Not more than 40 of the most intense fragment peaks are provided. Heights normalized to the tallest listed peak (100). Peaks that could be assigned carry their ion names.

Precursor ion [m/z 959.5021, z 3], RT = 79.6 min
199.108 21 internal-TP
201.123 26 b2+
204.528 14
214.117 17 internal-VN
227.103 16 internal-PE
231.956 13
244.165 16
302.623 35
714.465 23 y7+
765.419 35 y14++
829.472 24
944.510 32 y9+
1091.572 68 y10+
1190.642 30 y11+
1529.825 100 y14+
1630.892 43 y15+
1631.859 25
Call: LSQTSSQTTVNVTPELVFDDVAAVARK (90%)
Elemental formula: C124H206N34O44
Monoisotopic mass: 2875.4927 Da
Cleavages seen: 7 of 26
Source protein: Nephrocystin 3-like N-terminal domain-containing protein (ASPBRDRAFT_211648, A0A1L9U3L0)
Taxon: Aspergillus brasiliensis
Measured neutral mass: 2875.484 Da

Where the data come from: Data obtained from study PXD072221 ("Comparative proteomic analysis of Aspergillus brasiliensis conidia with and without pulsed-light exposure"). Sample organism: Aspergillus brasiliensis CBS 101740. Recorded for this sample: strain: CBS 101740; material: conidia; treatment: pulsed light; dose: 1.24 J/cm2. Cleaved with trypsin. Acquired on Q Exactive HF.